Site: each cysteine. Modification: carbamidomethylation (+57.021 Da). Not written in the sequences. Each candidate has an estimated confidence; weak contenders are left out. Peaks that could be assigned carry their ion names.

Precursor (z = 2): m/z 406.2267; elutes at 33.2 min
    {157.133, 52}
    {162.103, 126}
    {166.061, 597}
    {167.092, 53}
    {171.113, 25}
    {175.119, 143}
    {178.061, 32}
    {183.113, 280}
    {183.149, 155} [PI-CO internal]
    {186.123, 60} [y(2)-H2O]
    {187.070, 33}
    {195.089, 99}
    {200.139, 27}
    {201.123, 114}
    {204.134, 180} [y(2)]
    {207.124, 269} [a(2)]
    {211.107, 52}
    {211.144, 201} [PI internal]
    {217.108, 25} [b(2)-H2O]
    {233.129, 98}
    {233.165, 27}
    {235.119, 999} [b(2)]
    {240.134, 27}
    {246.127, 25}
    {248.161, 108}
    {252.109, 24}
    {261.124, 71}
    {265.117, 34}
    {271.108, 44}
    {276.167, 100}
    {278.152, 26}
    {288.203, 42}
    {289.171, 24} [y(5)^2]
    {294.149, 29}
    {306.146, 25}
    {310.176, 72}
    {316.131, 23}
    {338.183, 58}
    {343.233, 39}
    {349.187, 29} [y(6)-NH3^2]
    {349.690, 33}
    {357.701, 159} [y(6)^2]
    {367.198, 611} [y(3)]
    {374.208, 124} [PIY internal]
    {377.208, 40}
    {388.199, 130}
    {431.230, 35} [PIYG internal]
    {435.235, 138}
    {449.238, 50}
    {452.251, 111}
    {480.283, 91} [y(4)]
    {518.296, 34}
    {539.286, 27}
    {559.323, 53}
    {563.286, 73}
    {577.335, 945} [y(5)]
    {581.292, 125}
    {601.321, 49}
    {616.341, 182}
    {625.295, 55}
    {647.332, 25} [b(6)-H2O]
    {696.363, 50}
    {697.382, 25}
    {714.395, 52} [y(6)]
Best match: PHPIYGK (98%)
Theoretical neutral mass: 810.4388 Da; Mass error: +0.0 ppm; Intensity explained: 52%; Source protein: Small ribosomal subunit protein uS17 (rpsQ, O66439); Protein positions: 39-45; Organism: Aquifex aeolicus; Neutral mass: 810.439 Da

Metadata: The origin of the sample is Aquifex aeolicus. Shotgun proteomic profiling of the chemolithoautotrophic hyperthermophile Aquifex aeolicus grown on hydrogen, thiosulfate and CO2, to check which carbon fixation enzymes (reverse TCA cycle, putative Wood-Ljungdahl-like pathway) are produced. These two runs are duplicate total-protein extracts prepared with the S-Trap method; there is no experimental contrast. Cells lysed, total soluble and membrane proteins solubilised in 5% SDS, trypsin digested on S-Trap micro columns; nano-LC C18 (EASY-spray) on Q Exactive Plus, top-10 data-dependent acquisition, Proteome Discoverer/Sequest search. Conditions of this sample: strain: VF5; material: cells; medium: SME mineral medium with thiosulfate under H2/CO2; time: late exponential phase; extract: total protein extract (5% SDS), S-Trap digestion. The digesting enzyme was trypsin. Fragmentation mode: HCD.